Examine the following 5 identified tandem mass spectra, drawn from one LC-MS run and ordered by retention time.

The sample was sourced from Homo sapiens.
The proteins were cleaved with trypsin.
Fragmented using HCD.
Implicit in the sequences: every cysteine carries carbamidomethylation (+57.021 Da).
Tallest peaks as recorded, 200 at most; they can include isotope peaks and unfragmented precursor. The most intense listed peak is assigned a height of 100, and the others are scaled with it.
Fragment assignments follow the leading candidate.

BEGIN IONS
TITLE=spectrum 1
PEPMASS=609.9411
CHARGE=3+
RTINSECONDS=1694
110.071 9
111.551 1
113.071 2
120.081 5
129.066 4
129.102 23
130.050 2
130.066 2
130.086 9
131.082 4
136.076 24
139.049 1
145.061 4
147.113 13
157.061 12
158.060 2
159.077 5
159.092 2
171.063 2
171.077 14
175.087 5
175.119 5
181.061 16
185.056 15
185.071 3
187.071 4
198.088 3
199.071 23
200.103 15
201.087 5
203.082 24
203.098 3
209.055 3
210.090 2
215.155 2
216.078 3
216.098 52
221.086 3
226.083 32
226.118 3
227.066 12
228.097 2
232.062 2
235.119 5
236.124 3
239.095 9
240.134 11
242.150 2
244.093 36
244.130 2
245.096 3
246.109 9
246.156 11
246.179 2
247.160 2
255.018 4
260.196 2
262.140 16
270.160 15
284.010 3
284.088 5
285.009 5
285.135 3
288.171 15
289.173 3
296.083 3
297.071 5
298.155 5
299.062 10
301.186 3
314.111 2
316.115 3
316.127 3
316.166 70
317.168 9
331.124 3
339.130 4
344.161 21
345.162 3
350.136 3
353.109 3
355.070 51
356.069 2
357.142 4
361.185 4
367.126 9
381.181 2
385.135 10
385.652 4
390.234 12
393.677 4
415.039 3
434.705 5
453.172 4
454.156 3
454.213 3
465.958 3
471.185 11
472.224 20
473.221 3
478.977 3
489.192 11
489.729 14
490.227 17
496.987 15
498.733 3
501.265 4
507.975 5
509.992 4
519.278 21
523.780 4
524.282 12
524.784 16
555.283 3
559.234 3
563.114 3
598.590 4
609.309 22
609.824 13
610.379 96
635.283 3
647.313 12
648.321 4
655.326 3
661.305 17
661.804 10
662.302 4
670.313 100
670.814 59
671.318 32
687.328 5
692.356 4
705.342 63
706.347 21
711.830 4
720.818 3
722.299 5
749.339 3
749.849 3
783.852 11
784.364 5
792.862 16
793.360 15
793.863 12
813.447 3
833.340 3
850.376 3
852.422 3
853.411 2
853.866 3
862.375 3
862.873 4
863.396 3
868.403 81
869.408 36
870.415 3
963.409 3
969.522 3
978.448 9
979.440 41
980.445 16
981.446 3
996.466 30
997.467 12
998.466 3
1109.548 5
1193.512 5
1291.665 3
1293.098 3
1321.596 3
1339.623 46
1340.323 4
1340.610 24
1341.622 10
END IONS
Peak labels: 147.113 (y1+), 262.140 (y2+), 390.234 (y3+), 519.278 (y4+), 705.342 (y6+), 868.403 (y7+), 434.705 (y7++), 996.466 (y8+), 498.733 (y8++), 1109.548 (y9+), 555.283 (y9++), 129.102 (y1-H2O+), 130.086 (y1-NH3+), 244.130 (y2-H2O+), 501.265 (y4-H2O+), 687.328 (y6-H2O+), 978.448 (y8-H2O+), 979.440 (y8-NH3+), 489.729 (y8-H2O++), 490.227 (y8-NH3++), 228.097 (int. SGT-H2O), 246.109 (int. SGT), 316.115 (int. GEE), 350.136 (int. YGE), 136.076 (immonium Y), 159.092 (immonium W), 706.347 (y6+ 13C), 869.408 (y7+ 13C), 870.415 (y7+ 13C2), 980.445 (y8-NH3+ 13C), 981.446 (y8-NH3+ 13C2), 997.467 (y8+ 13C), 998.466 (y8+ 13C2)
Peptide: [Carbamyl]-N[Deamidated]ESGTWIQYGEEKDK
Assignment confidence: high
Other candidates: [Carbamyl]-NESGTWIQYGEEKDK isolated at M+1 (very low)
PTMs: carbamylation on the N-terminus and deamidation on N1
Monoisotopic mass: 1826.7959 Da
Observed mass: 1826.801 Da

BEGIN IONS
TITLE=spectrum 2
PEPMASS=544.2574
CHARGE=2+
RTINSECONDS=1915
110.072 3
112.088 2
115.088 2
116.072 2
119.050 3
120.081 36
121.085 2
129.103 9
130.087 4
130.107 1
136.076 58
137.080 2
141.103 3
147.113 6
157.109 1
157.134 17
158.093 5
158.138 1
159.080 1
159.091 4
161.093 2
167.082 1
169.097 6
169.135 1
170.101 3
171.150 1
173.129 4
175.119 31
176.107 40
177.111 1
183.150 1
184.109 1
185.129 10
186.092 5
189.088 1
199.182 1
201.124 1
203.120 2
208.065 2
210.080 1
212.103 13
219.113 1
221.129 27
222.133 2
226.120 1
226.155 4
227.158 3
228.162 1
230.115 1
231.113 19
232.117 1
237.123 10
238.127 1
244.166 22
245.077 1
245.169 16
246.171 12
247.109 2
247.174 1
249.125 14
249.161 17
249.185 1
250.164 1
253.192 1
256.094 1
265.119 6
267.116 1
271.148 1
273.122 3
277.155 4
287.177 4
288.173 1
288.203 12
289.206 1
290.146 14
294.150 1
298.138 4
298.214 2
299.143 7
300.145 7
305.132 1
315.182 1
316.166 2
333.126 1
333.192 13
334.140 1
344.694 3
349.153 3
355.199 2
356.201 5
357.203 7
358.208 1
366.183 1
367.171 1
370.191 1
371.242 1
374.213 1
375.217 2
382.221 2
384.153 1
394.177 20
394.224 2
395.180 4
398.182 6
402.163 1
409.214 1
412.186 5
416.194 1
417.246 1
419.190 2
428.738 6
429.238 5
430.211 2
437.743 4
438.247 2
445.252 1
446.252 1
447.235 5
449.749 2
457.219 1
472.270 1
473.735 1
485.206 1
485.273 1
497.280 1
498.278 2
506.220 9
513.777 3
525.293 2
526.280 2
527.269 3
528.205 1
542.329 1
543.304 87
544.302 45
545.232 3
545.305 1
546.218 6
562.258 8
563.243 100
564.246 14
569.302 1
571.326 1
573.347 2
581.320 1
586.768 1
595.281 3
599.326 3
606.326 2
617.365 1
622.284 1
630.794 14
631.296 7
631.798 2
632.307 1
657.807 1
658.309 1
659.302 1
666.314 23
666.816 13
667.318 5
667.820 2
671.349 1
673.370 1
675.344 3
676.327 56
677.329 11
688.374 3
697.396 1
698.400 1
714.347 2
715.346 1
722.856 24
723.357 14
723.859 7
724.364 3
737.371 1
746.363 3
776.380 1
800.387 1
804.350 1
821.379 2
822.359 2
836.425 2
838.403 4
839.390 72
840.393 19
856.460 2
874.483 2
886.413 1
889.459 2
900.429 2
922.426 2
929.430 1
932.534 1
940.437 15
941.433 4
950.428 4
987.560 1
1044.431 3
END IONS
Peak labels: 175.119 (y1+), 290.146 (y2+), 419.190 (y3+), 506.220 (y4+), 563.243 (y5+), 676.327 (y6+), 839.390 (y7+), 940.437 (y8+), 249.125 (b2+), 412.186 (b3+), 157.109 (y1-H2O+), 158.093 (y1-NH3+), 273.122 (y2-NH3+), 402.163 (y3-NH3+), 546.218 (y5-NH3+), 659.302 (y6-NH3+), 821.379 (y7-H2O+), 822.359 (y7-NH3+), 922.426 (y8-H2O+), 231.113 (b2-H2O+), 394.177 (b3-H2O+), 221.129 (a2+), 237.123 (int. TY-CO), 245.077 (int. Q[Deamidated]D), 247.109 (int. TY-H2O), 249.161 (int. YL-CO), 265.119 (int. TY), 277.155 (int. YL), 112.088 (immonium R-NH3), 120.081 (immonium F), 136.076 (immonium Y), 121.085 (immonium F 13C), 137.080 (immonium Y 13C), 222.133 (a2+ 13C), 232.117 (b2-H2O+ 13C), 238.127 (int. TY-CO 13C), 250.164 (int. YL-CO 13C), 395.180 (b3-H2O+ 13C), 564.246 (y5+ 13C), 677.329 (y6+ 13C), 840.393 (y7+ 13C), 941.433 (y8+ 13C)
Peptide: FTYLGSQ[Deamidated]DR
Assignment confidence: very high
PTMs: deamidation on Q7
Monoisotopic mass: 1086.4982 Da
Observed mass: 1086.500 Da

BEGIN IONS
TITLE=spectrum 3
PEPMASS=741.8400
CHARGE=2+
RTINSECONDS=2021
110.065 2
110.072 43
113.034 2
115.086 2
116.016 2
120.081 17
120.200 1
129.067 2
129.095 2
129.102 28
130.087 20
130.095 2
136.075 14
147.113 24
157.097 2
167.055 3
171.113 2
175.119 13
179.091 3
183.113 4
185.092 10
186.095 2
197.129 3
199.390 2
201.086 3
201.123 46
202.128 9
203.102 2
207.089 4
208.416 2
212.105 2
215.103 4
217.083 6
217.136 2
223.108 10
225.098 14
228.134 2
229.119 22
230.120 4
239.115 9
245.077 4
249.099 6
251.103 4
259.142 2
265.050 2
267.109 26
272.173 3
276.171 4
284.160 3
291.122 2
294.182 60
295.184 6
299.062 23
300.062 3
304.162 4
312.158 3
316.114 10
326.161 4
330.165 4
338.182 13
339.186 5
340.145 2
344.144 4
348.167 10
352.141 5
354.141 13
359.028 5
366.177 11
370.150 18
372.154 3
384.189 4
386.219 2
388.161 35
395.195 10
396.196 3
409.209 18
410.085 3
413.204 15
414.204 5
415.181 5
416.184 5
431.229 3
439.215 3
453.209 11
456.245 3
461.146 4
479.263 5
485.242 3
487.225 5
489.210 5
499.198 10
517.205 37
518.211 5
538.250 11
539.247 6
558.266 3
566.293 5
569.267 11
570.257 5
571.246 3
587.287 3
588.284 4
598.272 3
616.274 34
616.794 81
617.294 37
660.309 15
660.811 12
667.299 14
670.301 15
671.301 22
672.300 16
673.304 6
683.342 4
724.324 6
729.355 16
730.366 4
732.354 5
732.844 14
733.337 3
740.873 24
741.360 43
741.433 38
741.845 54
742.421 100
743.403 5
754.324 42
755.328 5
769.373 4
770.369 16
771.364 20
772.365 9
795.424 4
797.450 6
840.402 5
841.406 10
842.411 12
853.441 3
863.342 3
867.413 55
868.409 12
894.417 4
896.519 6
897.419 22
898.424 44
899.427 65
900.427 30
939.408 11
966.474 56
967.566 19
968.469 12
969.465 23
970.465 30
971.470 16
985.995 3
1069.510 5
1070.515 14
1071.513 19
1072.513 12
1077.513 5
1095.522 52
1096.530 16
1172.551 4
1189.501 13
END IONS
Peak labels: 147.113 (y1+), 294.182 (y2+), 409.209 (y3+), 538.250 (y4+), 667.299 (y5+), 754.324 (y6+), 867.413 (y7+), 966.474 (y8+), 1095.522 (y9+), 616.794 (y10++), 660.309 (y11++), 251.103 (b2+), 388.161 (b3+), 517.205 (b4+), 616.274 (b5+), 729.355 (b6+), 1189.501 (b10+), 129.102 (y1-H2O+), 130.087 (y1-NH3+), 276.171 (y2-H2O+), 1077.513 (y9-H2O+), 370.150 (b3-H2O+), 499.198 (b4-H2O+), 223.108 (a2+), 489.210 (a4+), 741.845 (prec++), 183.113 (int. LS-H2O), 201.123 (int. LS), 207.089 (int. SH-H2O), 217.083 (int. SE), 225.098 (int. SH), 229.119 (int. EV), 239.115 (int. HE-CO), 245.077 (int. EN[Deamidated]), 249.099 (int. HE-H2O), 267.109 (int. HE), 312.158 (int. LSE-H2O), 330.165 (int. LSE), 348.167 (int. HEV-H2O), 354.141 (int. SHE), 366.177 (int. HEV), 453.209 (int. SHEV), 479.263 (int. HEVL), 110.072 (immonium H), 120.081 (immonium F), 136.075 (immonium Y), 202.128 (int. LS 13C), 230.120 (int. EV 13C), 295.184 (y2+ 13C), 518.211 (b4+ 13C), 617.294 (y10++ 13C), 660.811 (y11++ 13C), 755.328 (y6+ 13C), 868.409 (y7+ 13C), 1096.530 (y9+ 13C)
Peptide: YSHEVLSEEN[Deamidated]FK
Assignment confidence: very high
PTMs: deamidation on N10
Monoisotopic mass: 1481.6674 Da
Observed mass: 1481.665 Da

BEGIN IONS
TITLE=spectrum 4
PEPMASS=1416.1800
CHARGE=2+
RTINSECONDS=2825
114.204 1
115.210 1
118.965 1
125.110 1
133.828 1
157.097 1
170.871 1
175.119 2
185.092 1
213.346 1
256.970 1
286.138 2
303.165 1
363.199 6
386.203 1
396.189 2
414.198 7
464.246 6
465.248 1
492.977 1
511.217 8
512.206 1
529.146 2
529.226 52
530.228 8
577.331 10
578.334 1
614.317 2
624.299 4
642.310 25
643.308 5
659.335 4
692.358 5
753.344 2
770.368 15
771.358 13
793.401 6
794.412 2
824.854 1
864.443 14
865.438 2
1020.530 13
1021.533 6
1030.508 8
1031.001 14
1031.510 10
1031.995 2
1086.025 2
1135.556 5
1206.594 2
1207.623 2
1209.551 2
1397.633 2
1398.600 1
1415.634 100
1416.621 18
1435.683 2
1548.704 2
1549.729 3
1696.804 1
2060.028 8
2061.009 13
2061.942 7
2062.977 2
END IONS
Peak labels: 175.119 (y1+), 363.199 (y3+), 464.246 (y4+), 577.331 (y5+), 692.358 (y6+), 793.401 (y7+), 864.443 (y8+), 1020.530 (y10+), 1135.556 (y11+), 1206.594 (y12+), 2060.028 (y20+), 1030.508 (y20++), 1696.804 (b16+), 1086.025 (y21-NH3++), 465.248 (y4+ 13C), 578.334 (y5+ 13C), 865.438 (y8+ 13C), 1021.533 (y10+ 13C), 1031.001 (y20++ 13C), 1031.510 (y20++ 13C2)
Peptide: [Acetyl]-SGTQDIQPGPLFNNNADGVATDITSTR
Assignment confidence: high
PTMs: acetylation on the N-terminus
Monoisotopic mass: 2830.3369 Da
Observed mass: 2830.345 Da

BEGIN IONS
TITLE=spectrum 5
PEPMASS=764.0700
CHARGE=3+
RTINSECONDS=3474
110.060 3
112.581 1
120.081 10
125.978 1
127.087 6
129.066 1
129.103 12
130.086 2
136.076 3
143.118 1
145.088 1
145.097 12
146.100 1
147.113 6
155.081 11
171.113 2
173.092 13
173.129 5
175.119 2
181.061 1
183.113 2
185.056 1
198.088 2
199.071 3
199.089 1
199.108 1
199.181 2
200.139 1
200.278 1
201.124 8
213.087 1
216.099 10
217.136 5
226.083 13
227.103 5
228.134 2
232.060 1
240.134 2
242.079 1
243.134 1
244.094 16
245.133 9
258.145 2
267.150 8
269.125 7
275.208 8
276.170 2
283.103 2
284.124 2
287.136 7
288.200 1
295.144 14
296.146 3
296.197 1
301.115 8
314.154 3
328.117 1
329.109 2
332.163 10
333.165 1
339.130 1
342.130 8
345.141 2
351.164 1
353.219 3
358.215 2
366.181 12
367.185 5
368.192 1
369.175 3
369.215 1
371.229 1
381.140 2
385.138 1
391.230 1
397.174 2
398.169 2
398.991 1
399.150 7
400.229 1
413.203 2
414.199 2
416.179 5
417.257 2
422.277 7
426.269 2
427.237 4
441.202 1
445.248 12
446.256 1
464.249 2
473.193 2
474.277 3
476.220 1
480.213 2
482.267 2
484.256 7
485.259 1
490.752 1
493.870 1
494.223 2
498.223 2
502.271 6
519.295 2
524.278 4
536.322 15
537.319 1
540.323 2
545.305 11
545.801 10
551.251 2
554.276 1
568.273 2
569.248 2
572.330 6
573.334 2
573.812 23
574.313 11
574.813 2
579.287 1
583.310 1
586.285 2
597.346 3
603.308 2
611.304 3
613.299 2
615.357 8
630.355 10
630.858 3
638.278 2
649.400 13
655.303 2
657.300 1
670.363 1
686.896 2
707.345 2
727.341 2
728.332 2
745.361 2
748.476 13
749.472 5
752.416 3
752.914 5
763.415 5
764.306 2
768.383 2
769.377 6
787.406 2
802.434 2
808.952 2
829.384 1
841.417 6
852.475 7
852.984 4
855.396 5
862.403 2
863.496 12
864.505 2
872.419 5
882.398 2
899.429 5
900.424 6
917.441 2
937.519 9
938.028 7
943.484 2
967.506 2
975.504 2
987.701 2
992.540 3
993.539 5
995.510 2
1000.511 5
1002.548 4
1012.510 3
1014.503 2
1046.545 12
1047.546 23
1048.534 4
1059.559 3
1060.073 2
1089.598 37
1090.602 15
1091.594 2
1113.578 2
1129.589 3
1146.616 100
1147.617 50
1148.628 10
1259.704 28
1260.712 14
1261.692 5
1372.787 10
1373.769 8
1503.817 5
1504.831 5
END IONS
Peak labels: 147.113 (y1+), 275.208 (y2+), 422.277 (y3+), 536.322 (y4+), 649.400 (y5+), 748.476 (y6+), 863.496 (y7+), 992.540 (y8+), 1089.598 (y9+), 545.305 (y9++), 1146.616 (y10+), 573.812 (y10++), 1259.704 (y11+), 630.355 (y11++), 1372.787 (y12+), 686.896 (y12++), 1503.817 (y13+), 752.416 (y13++), 808.952 (y14++), 852.475 (y15++), 937.519 (y17++), 173.092 (b2+), 287.136 (b3+), 416.179 (b4+), 586.285 (b6+), 917.441 (b9+), 129.103 (y1-H2O+), 130.086 (y1-NH3+), 519.295 (y4-NH3+), 1129.589 (y10-NH3+), 993.539 (y18-NH3++), 155.081 (b2-H2O+), 269.125 (b3-H2O+), 398.169 (b4-H2O+), 399.150 (b4-NH3+), 568.273 (b6-H2O+), 655.303 (b7-H2O+), 768.383 (b8-H2O+), 769.377 (b8-NH3+), 899.429 (b9-H2O+), 900.424 (b9-NH3+), 1012.510 (b10-H2O+), 145.097 (a2+), 143.118 (int. GL-CO), 171.113 (int. GL), 173.129 (int. LS-CO), 183.113 (int. LS-H2O), 198.088 (int. TN-H2O), 199.108 (int. PE-CO), 200.139 (int. IN-CO), 201.124 (int. LS), 216.099 (int. TN), 217.136 (int. LM-CO), 226.083 (int. NE-H2O), 227.103 (int. PE), 228.134 (int. IN), 240.134 (int. GLS-H2O), 244.094 (int. NE), 245.133 (int. LM), 258.145 (int. GLS), 276.170 (int. FK), 283.103 (int. NEG-H2O), 284.124 (int. GPE), 301.115 (int. NEG), 314.154 (int. SLM-H2O), 332.163 (int. SLM), 342.130 (int. PED), 345.141 (int. TNE), 358.215 (int. LML), 371.229 (int. GLSL), 414.199 (int. NEGL), 441.202 (int. PEDV), 445.248 (int. LSLM), 120.081 (immonium F), 146.100 (a2+ 13C), 333.165 (int. SLM 13C), 446.256 (int. LSLM 13C), 574.313 (y10++ 13C), 574.813 (y10++ 13C2), 630.858 (y11++ 13C), 752.914 (y13++ 13C), 852.984 (y15++ 13C), 864.505 (y7+ 13C), 938.028 (y17++ 13C), 1090.602 (y9+ 13C), 1147.617 (y10+ 13C), 1148.628 (y10+ 13C2), 1260.712 (y11+ 13C), 1504.831 (y13+ 13C)
Peptide: ATNEGLSLMLIGPEDVINFKK isolated at M+1
Assignment confidence: high
PTMs: none
Monoisotopic mass: 2288.2086 Da
Observed mass: 2289.188 Da (M+1 peak)